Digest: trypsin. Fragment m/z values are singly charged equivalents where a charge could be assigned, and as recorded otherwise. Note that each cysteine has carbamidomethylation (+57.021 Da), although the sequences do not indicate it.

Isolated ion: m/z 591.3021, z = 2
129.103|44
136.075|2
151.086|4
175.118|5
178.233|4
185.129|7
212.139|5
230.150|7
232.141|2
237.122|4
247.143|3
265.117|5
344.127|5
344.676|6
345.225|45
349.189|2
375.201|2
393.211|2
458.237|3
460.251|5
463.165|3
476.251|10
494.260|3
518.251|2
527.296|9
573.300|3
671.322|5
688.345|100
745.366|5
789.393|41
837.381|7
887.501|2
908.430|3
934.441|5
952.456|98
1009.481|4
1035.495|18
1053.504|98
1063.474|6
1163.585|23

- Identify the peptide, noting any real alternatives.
  KTYTPMDIGR
Certainty: very high

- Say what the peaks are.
  - 136.075: Imm-Y
- 175.118: y(1)
- 212.139: b(2)-H2O
- 230.150: b(2)
- 232.141: y(2)
- 237.122: int(TY-CO)
- 265.117: int(TY)
- 344.127: int(PMD)
- 344.676: y(6) 2+
- 345.225: y(3)
- 375.201: b(3)-H2O
- 393.211: b(3)
- 460.251: y(4)
- 476.251: b(4)-H2O
- 494.260: b(4)
- 518.251: y(9)-H2O 2+
- 573.300: b(5)-H2O
- 671.322: y(6)-NH3
- 688.345: y(6)
- 789.393: y(7)
- 837.381: b(7)
- 934.441: y(8)-H2O
- 952.456: y(8)
- 1035.495: y(9)-H2O
- 1053.504: y(9)

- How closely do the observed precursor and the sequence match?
  The deviation from the calculated m/z of 591.3028 is -1.2 ppm.

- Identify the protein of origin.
  Fructose-bisphosphate aldolase (LOC118274664, A0A9R0DU87, Spodoptera frugiperda), residues 270 to 279 (shared; other genes: 2).

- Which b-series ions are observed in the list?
  b2, b3, b4 and b7.